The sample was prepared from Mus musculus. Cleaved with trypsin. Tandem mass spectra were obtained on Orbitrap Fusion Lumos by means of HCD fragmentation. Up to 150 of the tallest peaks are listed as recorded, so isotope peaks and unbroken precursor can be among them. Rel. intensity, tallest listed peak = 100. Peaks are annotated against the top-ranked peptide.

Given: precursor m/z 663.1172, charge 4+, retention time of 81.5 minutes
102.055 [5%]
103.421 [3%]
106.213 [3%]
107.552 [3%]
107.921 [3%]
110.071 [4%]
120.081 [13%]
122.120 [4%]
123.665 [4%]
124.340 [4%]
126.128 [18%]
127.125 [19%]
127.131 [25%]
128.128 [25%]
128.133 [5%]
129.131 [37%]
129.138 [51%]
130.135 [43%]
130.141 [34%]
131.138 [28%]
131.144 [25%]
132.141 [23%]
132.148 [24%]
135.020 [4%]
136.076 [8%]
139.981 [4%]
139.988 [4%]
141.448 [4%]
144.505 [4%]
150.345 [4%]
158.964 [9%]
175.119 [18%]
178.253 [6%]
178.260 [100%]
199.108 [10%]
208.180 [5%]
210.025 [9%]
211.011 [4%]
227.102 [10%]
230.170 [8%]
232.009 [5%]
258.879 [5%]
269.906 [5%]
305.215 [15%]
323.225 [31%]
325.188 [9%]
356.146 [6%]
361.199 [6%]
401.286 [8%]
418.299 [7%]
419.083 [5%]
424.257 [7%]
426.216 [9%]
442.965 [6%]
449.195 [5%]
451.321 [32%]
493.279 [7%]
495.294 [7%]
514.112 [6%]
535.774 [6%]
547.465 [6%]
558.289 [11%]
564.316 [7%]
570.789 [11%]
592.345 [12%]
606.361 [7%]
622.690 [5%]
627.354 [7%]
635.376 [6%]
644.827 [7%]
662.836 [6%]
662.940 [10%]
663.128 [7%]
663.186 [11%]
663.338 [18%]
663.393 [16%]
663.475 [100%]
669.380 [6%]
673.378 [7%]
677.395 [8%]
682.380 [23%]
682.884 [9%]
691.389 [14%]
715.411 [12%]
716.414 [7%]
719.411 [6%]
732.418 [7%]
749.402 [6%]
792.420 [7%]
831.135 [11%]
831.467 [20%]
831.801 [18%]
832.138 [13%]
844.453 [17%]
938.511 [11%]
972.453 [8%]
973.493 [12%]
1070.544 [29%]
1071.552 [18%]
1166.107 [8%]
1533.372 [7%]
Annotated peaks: 175.119 [y1] | 401.286 [y3] | 715.411 [y6] | 844.453 [y7] | 973.493 [y8] | 1070.544 [y9] | 535.774 [y9^2] | 691.389 [b10^2] | 627.354 [y5-NH3] | 682.380 [b10-H2O^2] | 356.146 [int PEE] | 102.055 [imm. E] | 110.071 [imm. H] | 305.215 [cleaved tag] | 126.128 [tag reporter] | 127.125 [tag reporter] | 127.131 [tag reporter] | 128.128 [tag reporter] | 128.133 [tag reporter] | 129.131 [tag reporter] | 129.138 [tag reporter] | 130.135 [tag reporter] | 130.141 [tag reporter] | 131.138 [tag reporter] | 131.144 [tag reporter] | 132.141 [tag reporter] | 132.148 [tag reporter] | 682.884 [b10-H2O^2 M+1] | 716.414 [y6 M+1] | 1071.552 [y9 M+1]
Likeliest peptide: [TMTpro]-EHLSLPLADTVVPEEAQDLIR
Confidence in the match: 90%
Other contenders: n/a
PTMs: a TMTpro tag on the N-terminus
Elemental formula: C111[13C]7H194N28[15N]2O38
Share of listed intensity explained: 42%
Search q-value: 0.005
Protein: Myotonin-protein kinase (Dmpk, P54265)